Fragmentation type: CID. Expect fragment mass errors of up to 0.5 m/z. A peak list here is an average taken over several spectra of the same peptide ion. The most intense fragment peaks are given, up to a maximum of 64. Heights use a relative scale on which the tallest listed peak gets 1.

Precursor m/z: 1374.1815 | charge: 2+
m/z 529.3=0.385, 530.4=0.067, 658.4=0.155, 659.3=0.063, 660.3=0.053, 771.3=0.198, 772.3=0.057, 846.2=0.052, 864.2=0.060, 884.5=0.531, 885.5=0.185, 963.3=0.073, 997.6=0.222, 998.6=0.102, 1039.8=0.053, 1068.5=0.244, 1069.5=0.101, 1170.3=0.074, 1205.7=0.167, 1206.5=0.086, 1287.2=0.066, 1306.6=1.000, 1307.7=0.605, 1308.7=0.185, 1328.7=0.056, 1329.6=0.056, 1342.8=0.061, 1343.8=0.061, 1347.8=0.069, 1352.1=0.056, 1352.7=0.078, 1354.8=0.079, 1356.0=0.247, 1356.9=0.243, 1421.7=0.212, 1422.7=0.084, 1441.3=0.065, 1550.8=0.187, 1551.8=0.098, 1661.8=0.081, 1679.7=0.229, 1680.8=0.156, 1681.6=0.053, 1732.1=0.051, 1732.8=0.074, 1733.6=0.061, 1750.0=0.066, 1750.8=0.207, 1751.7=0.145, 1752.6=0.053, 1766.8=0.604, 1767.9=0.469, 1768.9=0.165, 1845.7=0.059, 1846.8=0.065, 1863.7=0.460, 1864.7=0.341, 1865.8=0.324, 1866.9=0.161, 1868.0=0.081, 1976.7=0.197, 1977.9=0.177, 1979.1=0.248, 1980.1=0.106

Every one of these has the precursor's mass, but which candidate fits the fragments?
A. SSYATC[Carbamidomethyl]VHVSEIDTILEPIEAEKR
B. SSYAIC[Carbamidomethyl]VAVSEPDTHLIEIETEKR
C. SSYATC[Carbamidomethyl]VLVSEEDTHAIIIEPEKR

Choice C, SSYATC[Carbamidomethyl]VLVSEEDTHAIIIEPEKR. Matched b and y ions per candidate: 6 for A, 3 for B and 21 for C.

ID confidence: 0.99
Ion assignments: 1306.6 -> y11, 1307.7 -> y11 M+1, 1766.8 -> y15, 884.5 -> y7, 1767.9 -> y15 M+1, 1863.7 -> b17, 529.3 -> y4, 1864.7 -> b17 M+1, 1979.1 -> y17, 1068.5 -> b10 or y9, 1679.7 -> b15 or y14, 997.6 -> y8, 1421.7 -> y12, 1750.8 -> b16, 771.3 -> y6, 1976.7 -> b18, 1550.8 -> y13, 885.5 -> y7 M+1, 1205.7 -> y10, 658.4 -> y5, 1751.7 -> b16 M+1, 1980.1 -> y17 M+1, 998.6 -> y8 M+1, 1551.8 -> y13 M+1, 1206.5 -> y10 M+1, 1422.7 -> y12 M+1, 1661.8 -> y14-H2O or b15-H2O, 1732.8 -> b16-H2O, 1170.3 -> y20(2+), 963.3 -> b9-H2O, 530.4 -> y4 M+1, 1750.0 -> y15-NH3, 1846.8 -> b17-H2O M+1, 659.3 -> y5 M+1, 864.2 -> b8-H2O, 1845.7 -> b17-H2O, 772.3 -> y6 M+1, 1039.8 -> y18(2+)